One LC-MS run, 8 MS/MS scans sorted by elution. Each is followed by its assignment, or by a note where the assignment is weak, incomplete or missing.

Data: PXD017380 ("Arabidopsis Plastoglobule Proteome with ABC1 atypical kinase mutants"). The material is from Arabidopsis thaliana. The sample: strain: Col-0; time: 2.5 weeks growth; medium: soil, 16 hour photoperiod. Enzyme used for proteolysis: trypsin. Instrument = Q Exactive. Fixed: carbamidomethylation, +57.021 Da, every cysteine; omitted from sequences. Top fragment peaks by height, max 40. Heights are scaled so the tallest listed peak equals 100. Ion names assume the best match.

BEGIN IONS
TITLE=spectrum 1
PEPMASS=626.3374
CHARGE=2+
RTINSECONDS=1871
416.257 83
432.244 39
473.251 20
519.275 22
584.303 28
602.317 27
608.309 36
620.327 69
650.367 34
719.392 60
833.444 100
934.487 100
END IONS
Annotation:
- 432.244: y4
- 519.275: y5
- 602.317: y6-H2O
- 620.327: y6
- 719.392: y7
- 833.444: y8
- 934.487: y9
Leading candidate: GIFTNVTSP[Oxidation]TAK
Chance of being right: 70%
Other candidates: anything else, 30%
Measured neutral mass: 1250.660 Da

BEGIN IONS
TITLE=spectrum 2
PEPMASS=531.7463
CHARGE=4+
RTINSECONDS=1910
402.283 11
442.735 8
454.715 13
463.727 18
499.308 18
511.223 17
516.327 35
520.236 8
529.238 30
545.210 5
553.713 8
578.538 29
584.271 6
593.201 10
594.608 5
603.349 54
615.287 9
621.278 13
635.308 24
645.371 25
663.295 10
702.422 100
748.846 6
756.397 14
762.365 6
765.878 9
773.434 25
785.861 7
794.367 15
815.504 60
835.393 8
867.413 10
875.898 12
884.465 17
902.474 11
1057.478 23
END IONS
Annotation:
- 402.283: y3
- 454.715: y7-H2O 2+
- 499.308: y4-NH3
- 516.327: y4
- 520.236: y8-H2O 2+
- 529.238: y8 2+
- 584.271: y14 3+
- 635.308: y10 2+
- 645.371: y5
- 756.397: y6-NH3
- 762.365: y13-CH4SO 2+
- 773.434: y6
- 785.861: y13-NH3 2+
- 794.367: y13 2+
- 875.898: y14 2+
- 1057.478: y8
Leading candidate: LMEYGNM[Oxidation]LVMEQENVKR plus an aluminium ion in place of three protons (+23.958 Da), site not determined
Chance of being right: 90%
Measured neutral mass: 2122.956 Da

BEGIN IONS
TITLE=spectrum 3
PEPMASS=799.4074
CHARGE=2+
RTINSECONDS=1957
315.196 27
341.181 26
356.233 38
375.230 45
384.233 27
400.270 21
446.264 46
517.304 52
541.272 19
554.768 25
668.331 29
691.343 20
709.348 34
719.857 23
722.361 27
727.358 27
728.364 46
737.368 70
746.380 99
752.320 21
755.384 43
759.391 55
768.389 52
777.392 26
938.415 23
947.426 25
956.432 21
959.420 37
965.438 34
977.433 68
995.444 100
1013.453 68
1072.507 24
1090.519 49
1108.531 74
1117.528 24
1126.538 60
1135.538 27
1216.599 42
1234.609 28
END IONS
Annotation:
- 341.181: b4-H2O
- 375.230: y3
- 446.264: y4
- 517.304: y5
- 554.768: y12-H2O 2+
- 938.415: y10-H2O
- 956.432: y10
- 995.444: y11-H2O
- 1013.453: y11
- 1108.531: y12-H2O
- 1126.538: y12
Leading candidate: GVTTIIGGGDSVAAVEK, carrying an aluminium ion in place of three protons (+23.958 Da) at an undetermined site
Chance of being right: 40%
Other candidates: anything else, 60%
Measured neutral mass: 1596.800 Da

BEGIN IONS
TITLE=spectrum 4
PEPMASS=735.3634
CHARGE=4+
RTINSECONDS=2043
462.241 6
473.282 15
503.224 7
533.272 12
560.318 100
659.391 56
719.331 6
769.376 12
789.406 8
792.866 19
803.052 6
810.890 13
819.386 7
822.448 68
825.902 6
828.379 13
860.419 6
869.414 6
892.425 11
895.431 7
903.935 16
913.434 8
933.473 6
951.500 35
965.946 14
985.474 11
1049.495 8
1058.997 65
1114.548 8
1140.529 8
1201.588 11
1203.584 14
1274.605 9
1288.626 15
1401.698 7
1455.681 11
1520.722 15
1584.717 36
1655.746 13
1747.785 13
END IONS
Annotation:
- 462.241: b4
- 473.282: y4
- 533.272: b5
- 560.318: y5
- 659.391: y6
- 769.376: b15 2+
- 822.448: y7
- 825.902: b16 2+
- 860.419: b17-H2O 2+
- 869.414: b17 2+
- 903.935: b18-H2O 2+
- 933.473: y8-H2O
- 951.500: y8
- 985.474: b19-H2O 2+
- 1058.997: b20 2+
- 1114.548: y9
- 1140.529: b21 2+
- 1201.588: y10
- 1203.584: y22 2+
- 1288.626: y11
- 1401.698: y12
- 1520.722: b15-NH3
Leading candidate: SVFQAPM[Oxidation]GTGTHHAVLSSYEYVSQGLR
Chance of being right: 50%
Other candidates: SVFQAPMGTGTH[Oxidation]HAVLSSYEYVSQGLR, 15%; SVFQAPMGTGTHH[Oxidation]AVLSSYEYVSQGLR, 15%; SVFQAP[Oxidation]MGTGTHHAVLSSYEYVSQGLR, 10%
Same sequence; the site is what is uncertain.
Measured neutral mass: 2937.424 Da

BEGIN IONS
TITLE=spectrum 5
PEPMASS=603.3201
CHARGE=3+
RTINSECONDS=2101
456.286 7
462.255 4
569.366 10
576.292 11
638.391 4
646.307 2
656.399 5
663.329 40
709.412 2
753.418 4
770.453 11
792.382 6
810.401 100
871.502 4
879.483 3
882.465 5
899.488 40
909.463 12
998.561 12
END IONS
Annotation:
- 456.286: b4
- 462.255: y3
- 569.366: b5
- 576.292: y4
- 638.391: b6-H2O
- 646.307: y5-NH3
- 656.399: b6
- 663.329: y5
- 753.418: b7-NH3
- 770.453: b7
- 792.382: y6-H2O
- 810.401: y6
- 882.465: b8-NH3
- 899.488: b8
- 909.463: y7
- 998.561: b9
Leading candidate: KLDVISNEVFSNCLR[Methyl]
Chance of being right: 85%
Other candidates: anything else, 15%
Measured neutral mass: 1806.938 Da

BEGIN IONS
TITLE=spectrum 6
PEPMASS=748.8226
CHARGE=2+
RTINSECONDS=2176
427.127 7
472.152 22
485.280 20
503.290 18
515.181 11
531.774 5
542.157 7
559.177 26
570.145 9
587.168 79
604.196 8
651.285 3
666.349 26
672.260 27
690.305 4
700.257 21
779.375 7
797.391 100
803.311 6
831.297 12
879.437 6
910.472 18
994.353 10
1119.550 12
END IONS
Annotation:
- 472.152: b4
- 485.280: y4-H2O
- 503.290: y4
- 559.177: a5
- 570.145: b5-NH3
- 587.168: b5
- 666.349: y5
- 672.260: a6
- 700.257: b6
- 779.375: y6-H2O
- 797.391: y6
- 831.297: b7
- 910.472: y7
- 994.353: b8
Leading candidate: ANDFDLMYEQVK with an aluminium ion in place of three protons (+23.958 Da) (unlocalised)
Chance of being right: 40%
Other candidates: anything else, 60%
Measured neutral mass: 1495.631 Da

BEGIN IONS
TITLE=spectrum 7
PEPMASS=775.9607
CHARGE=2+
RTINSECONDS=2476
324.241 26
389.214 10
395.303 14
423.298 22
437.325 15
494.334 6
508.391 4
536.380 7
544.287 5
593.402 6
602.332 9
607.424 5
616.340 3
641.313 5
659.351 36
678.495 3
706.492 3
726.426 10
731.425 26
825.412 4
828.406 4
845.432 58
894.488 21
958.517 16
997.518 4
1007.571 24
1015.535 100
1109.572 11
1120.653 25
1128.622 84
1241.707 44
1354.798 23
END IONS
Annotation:
- 389.214: y4
- 395.303: a4
- 423.298: b4
- 494.334: int(PLILG)
- 508.391: a5
- 536.380: b5
- 593.402: b6
- 602.332: y6
- 607.424: int(PLILGI)
- 659.351: y7
- 678.495: a7
- 706.492: b7
- 726.426: y14 2+
- 828.406: y8-NH3
- 845.432: y8
- 958.517: y9
- 1015.535: y10
- 1128.622: y11
- 1241.707: y12
- 1354.798: y13
Leading candidate: VPLILGIWGGK[Formyl]GQGK
Chance of being right: 90%
Measured neutral mass: 1549.907 Da

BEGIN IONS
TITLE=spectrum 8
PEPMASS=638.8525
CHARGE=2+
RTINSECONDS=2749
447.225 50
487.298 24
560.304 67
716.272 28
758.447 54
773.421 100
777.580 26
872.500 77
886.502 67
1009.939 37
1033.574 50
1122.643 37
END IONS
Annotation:
- 447.225: y4
- 560.304: y5
- 773.421: y7
- 886.502: y8
- 1033.574: y9
Leading candidate: ATAFLNVLGNEK
Chance of being right: 90%
Measured neutral mass: 1275.690 Da